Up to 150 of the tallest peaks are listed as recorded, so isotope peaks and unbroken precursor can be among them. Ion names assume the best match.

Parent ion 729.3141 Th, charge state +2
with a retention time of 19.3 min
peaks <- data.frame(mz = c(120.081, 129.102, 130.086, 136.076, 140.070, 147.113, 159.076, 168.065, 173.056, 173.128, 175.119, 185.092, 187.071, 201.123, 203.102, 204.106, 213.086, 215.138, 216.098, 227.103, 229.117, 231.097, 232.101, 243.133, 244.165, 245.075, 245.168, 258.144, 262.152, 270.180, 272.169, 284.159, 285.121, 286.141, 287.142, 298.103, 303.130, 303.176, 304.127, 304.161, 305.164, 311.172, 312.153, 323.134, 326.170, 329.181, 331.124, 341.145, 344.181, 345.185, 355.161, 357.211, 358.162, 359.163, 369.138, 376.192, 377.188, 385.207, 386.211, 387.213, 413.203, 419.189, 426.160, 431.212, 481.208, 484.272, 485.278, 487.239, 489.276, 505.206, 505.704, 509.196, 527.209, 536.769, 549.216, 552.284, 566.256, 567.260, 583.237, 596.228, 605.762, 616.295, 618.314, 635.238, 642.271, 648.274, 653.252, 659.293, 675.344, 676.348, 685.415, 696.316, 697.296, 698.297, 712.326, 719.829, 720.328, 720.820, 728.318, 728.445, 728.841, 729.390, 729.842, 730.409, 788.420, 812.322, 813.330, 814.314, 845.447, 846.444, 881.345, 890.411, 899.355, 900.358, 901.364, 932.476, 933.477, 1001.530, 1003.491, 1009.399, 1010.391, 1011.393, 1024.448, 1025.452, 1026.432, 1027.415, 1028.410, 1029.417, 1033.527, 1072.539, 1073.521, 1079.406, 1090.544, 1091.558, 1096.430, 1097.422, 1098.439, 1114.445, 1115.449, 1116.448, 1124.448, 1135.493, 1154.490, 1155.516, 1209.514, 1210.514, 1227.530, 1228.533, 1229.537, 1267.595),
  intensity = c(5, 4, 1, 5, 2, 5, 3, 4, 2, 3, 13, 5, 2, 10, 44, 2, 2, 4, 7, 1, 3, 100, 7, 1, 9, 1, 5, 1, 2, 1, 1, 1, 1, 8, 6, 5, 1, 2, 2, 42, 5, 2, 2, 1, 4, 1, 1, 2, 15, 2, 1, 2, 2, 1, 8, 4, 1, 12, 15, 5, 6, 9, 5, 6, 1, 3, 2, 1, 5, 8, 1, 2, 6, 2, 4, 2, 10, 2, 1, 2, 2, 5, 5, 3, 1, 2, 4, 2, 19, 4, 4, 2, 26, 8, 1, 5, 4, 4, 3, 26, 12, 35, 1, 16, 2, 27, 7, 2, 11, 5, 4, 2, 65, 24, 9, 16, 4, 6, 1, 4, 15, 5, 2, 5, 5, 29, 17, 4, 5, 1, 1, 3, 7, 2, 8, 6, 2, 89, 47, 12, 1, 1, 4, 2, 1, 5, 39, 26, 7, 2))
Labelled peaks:
F immonium: 120.081
internal-LS-CO: 173.128
y1: 175.119
internal-LS: 201.123
a2: 203.102
a2 isotope: 204.106
b2-H2O: 213.086
internal-EL-CO: 215.138
internal-SQ: 216.098
b2: 231.097
b2 isotope: 232.101
internal-EL: 243.133
internal-DQ(deam): 245.075
internal-SQS-H2O: 285.121
internal-SQS: 303.130
y2: 304.161
y2 isotope: 305.164
internal-LSQ-H2O: 311.172
b3-H2O: 326.170
internal-LSQ: 329.181
internal-QSD: 331.124
b3: 344.181
b3 isotope: 345.185
b4-H2O: 413.203
y3: 419.189
b4: 431.212
y8-H2O²⁺: 505.206
y8-H2O²⁺ isotope: 505.704
y9-NH3²⁺: 549.216
y4: 566.256
y4 isotope: 567.260
y5: 697.296
y5 isotope: 698.297
y6: 812.322
y6 isotope: 813.330
y7-H2O: 881.345
y7: 899.355
y7 isotope: 900.358
y7 2nd isotope: 901.364
y8-H2O: 1009.399
y8-NH3: 1010.391
y8-NH3 isotope: 1011.393
y8: 1027.415
y8 isotope: 1028.410
y8 2nd isotope: 1029.417
y9-H2O: 1096.430
y9: 1114.445
y9 isotope: 1115.449
y9 2nd isotope: 1116.448
y10-H2O: 1209.514
y10: 1227.530
y10 isotope: 1228.533
y10 2nd isotope: 1229.537
Shortlist:
1. TELSQSDMFDQ(deam)R: 99%
Mods: deamidation on Q11
Source protein: Eukaryotic peptide chain release factor subunit 1 (ETF1, P62495)
Protein positions: 234-245
Order taken from the database: T1-E2

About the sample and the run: Species of origin: Homo sapiens. Experimental condition: run type: fraction series; strain: HEK293; material: cells; fraction: 04. Proteolysis: trypsin. Fragmentation | HCD.